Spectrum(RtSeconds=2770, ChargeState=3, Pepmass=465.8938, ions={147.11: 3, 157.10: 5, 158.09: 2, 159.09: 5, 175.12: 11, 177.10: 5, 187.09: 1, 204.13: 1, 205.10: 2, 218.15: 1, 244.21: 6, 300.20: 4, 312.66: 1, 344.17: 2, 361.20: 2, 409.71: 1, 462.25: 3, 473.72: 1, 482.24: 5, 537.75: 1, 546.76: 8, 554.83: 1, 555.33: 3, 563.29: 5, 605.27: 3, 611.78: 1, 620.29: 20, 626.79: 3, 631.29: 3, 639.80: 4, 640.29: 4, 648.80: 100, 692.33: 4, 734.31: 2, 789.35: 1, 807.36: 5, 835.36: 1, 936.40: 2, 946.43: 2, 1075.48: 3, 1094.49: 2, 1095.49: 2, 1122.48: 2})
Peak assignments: y1 175.12, y2 361.20, y3 462.25, y4 563.29, y5 692.33, y6 807.36, y7^2 482.24, y8^2 546.76, y9^2 620.29, y10^2 648.80, b2 157.10, y1-NH3 158.09, y2-NH3 344.17, y6-H2O 789.35, y7-NH3 946.43, y7-NH3^2 473.72, y8-NH3 1075.48, y8-H2O^2 537.75, y9-NH3^2 611.78, y10-H2O^2 639.80, y10-NH3^2 640.29, internal-GF-CO 177.10, internal-GF 205.10, Imm-W 159.09
Peptide: VGFERDETTWR - very high
Mods: none
Formula: C61H90N18O20
Monoisotopic mass: 1394.6579 Da
Mass error: +1.2 ppm
Bond coverage: 10 of 10
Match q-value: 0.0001
Observed mass: 1394.660 Da
Order not shown by the fragments: none

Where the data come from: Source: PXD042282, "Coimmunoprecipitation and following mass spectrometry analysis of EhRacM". Taxonomy: Entamoeba histolytica HM-1:IMSS. Experimental condition: strain: HM-1:IMSS; material: trophozoites; genotype: empty vector (pEhEx-HA mock); treatment: DSP crosslinking; medium: BIS medium; extract: anti-HA co-immunoprecipitation eluate. Enzyme: trypsin. For these measurements the instrument was Orbitrap Fusion Lumos.